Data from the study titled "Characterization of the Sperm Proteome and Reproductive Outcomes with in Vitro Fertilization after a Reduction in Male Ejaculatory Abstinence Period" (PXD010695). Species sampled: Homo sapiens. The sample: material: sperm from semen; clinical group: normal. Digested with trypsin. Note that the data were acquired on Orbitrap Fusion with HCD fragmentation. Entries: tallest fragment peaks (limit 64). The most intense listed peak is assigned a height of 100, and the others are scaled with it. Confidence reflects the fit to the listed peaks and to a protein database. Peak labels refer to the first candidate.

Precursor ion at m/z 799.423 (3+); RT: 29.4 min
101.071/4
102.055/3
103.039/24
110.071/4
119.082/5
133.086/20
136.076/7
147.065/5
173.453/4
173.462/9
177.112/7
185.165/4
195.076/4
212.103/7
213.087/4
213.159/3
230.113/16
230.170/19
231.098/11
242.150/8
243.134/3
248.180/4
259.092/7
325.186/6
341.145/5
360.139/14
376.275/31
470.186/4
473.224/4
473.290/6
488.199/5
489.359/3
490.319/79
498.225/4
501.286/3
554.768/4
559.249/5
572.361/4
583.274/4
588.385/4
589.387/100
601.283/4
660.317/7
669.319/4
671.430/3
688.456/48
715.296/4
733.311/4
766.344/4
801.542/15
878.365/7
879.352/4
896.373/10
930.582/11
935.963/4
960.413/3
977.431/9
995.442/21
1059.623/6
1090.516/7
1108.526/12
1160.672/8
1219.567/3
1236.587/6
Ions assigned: 376.275: y_1 | 490.319: y_2 | 589.387: y_3 | 688.456: y_4 | 801.542: y_5 | 930.582: y_6 | 1059.623: y_7 | 1160.672: y_8 | 230.113: b_2 | 559.249: b_6 | 733.311: b_8 | 896.373: b_9 | 995.442: b_10 | 1108.526: b_11 | 1236.587: b_12 | 473.290: y_2-NH3 | 572.361: y_3-NH3 | 671.430: y_4-NH3 | 212.103: b_2-H2O | 213.087: b_2-NH3 | 715.296: b_8-H2O | 878.365: b_9-H2O | 879.352: b_9-NH3 | 977.431: b_10-H2O | 1090.516: b_11-H2O | 1219.567: b_12-NH3 | 185.165: internal VL-CO | 213.159: internal VL | 231.098: internal TE | 242.150: internal LQ | 243.134: internal EL | 259.092: internal EE | 360.139: internal TEE | 473.224: internal TEEL | 488.199: internal QTEE | 101.071: immonium Q | 102.055: immonium E | 136.076: immonium Y | 230.170: whole tag
First choice: TQGGSQSSYVLQTEELVVNK[+229.1629]
Confidence in the match: almost certain
Next best: none in contention
PTMs: a TMT 6/10/11-plex tag on K20
Elemental formula: C100[13C]4H171N26[15N]O37
Calculated monoisotopic mass: 2395.2434 Da
Backbone bonds with an ion: 14 of 19
Source protein: Semenogelin-2 (SEMG2, Q02383)
Location: 186-205
Protein's organism: Homo sapiens
Measured neutral mass: 2395.247 Da
Order not fixed by the main ion series: T1-Q2, G3-Q6